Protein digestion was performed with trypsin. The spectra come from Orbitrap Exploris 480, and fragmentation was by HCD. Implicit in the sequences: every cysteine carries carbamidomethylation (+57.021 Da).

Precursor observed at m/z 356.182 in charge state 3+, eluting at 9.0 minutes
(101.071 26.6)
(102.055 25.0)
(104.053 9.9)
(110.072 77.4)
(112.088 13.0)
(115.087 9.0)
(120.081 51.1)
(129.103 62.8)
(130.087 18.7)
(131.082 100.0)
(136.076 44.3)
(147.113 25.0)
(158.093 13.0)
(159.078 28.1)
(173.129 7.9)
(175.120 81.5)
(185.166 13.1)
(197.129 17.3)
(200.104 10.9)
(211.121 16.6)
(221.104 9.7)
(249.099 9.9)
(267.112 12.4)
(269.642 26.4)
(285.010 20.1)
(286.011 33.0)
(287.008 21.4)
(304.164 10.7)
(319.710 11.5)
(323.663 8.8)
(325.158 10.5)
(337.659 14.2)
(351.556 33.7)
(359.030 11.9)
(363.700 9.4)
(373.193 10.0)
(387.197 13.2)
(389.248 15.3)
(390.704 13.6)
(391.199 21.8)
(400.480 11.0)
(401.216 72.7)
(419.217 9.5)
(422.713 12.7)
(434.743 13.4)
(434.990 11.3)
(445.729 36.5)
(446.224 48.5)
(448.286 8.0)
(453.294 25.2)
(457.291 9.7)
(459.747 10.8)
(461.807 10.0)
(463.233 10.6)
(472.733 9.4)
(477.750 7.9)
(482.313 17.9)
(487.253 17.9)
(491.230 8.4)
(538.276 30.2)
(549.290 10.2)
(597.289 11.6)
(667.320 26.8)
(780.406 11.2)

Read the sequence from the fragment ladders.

Precursor (3+) at m/z 356.182: neutral mass 1065.524 Da.

Here is the y series, read from the C-terminus and starting from water plus a proton (19.018):
y1 175.120: +156.102 = R
y2 304.164: +129.044 = E
y3 401.216: +97.052 = P
y4 538.276: +137.060 = H
y5 667.320: +129.044 = E
y6 780.406: +113.086 = L/I
Remainder from the last y ion to MH+: 286.13 = unidentified residues

Combined: <gap 286.13>LEHPER. These steps give only the mass of each gap. L is written for L/I.

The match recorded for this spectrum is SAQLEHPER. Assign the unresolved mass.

The gap of 286.13 is SAQ, calculated 286.128.
The peptide's calculated mass is 1065.520 Da.

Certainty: secure, 99%
Matched peaks: immonium Q = 101.07; immonium E = 102.06; immonium H = 110.07; immonium R-NH3 = 112.09; a2+ = 131.08; y1-NH3+ = 158.09; b2+ = 159.08; y1+ = 175.12; int(AQ) = 200.10; int(EH-H2O) = 249.10; int(EH) = 267.11; y4++ = 269.64; y2+ = 304.16; y5-H2O++ = 325.16; y6++ = 390.70; y3+ = 401.22; y7-H2O++ = 445.73; y7-NH3++ = 446.22; y4+ = 538.28; y5+ = 667.32; y6+ = 780.41